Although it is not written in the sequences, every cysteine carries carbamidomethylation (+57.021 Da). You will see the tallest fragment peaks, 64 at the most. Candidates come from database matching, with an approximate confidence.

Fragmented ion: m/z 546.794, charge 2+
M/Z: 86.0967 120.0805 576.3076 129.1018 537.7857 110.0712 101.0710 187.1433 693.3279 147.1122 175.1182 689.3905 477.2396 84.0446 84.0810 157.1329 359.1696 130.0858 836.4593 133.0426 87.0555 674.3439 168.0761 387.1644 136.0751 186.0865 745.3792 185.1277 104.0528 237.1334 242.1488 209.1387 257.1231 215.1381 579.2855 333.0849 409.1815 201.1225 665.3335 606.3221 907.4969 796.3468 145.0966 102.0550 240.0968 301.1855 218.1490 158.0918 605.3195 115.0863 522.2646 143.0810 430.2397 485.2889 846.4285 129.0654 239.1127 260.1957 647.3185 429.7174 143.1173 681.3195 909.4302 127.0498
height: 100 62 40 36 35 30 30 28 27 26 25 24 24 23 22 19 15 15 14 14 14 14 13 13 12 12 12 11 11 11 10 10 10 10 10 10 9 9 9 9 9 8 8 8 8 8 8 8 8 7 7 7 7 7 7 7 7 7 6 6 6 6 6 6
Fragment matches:
  84.0446 immonium Q-17
  86.0967 immonium L/I
  87.0555 immonium N
  101.0710 a1
  120.0805 immonium F
  129.0654 int GA
  158.0918 a2
  168.0761 b2-18
  175.1182 y1
  186.0865 b2
  239.1127 b3-18
  240.0968 b3-17
  257.1231 b3
  387.1644 b4-17
  477.2396 y4
  537.7857 precursor-18^2+
  576.3076 y5
  689.3905 y6
  836.4593 y7
  907.4969 y8
Best candidate: QGAFLVNTSR (very high, 99%)
Modified residues: none
Molecular formula: C47H77N15O15
Theoretical neutral mass: 1091.5724 Da
Matched intensity: 48%
Protein match: C-terminal binding protein 1 (ctbp1, A0A671VHQ3)
Protein positions: 299-308
Species: Sparus aurata
Precursor neutral mass: 1091.573 Da
Residues whose order the peaks leave open: Q1-G2, N7-S9
Further peaks fit a co-eluting peptide: HVGDLGNVTAGADNVAK/3 at m/z 546.61, with y1 147.1122, y2 218.1490, b2 237.1334, b4 409.1815, b5 522.2646, b6 579.2855, y7 674.3439, b7 693.3279, y8 745.3792, y9 846.4285

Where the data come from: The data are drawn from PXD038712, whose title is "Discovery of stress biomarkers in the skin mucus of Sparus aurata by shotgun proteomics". Organism(s): Sparus aurata. Experimental condition: material: skin mucus; treatment: hypoxia. Enzyme: trypsin. Instrument used: Q Exactive.